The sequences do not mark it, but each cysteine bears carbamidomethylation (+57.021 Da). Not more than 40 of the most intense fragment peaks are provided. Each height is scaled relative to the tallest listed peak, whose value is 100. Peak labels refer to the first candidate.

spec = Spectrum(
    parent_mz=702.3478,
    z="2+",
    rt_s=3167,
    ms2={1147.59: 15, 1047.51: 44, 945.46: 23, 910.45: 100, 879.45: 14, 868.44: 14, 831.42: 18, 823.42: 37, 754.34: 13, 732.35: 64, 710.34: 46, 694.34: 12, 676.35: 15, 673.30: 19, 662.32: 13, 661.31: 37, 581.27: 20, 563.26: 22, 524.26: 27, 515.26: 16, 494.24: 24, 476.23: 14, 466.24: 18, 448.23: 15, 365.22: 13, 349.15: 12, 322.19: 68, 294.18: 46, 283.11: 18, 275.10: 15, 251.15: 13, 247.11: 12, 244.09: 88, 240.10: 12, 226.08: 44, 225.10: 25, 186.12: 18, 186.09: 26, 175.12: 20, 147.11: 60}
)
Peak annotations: [(147.11, "y1"), (294.18, "y2"), (365.22, "y3"), (710.34, "y6"), (823.42, "y7"), (910.45, "y8"), (1047.51, "y9"), (524.26, "y9^2"), (244.09, "b2"), (494.24, "b4"), (581.27, "b5"), (515.26, "y9-18^2"), (226.08, "b2-18"), (476.23, "b4-18"), (563.26, "b5-18"), (676.35, "b6-18"), (466.24, "a4"), (186.09, "int(GQ)"), (225.10, "int(HS)"), (251.15, "int(IH)")]
Potential peptides:
1. ENIHSLGQCAFK, very strong, 99%
Modified residues: only the fixed ones
Share of listed intensity explained: 62%
Backbone bonds with an ion: 8 of 11
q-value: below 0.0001
Source protein: Uncharacterized protein (A0A8R1WG48)
Neutral mass: 1402.681 Da
Residues the ladder does not order: E1-N2, G7-C9

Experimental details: The sample comes from Bombyx mori. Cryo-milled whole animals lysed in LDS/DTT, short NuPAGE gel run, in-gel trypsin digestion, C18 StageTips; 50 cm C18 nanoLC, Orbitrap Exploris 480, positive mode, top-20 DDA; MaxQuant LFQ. Conditions of this sample: material: whole animal; time: egg, freshly laid (white); stage: egg. Proteins were proteolysed with trypsin. Instrument: Orbitrap Exploris 480 (fragmentation by HCD).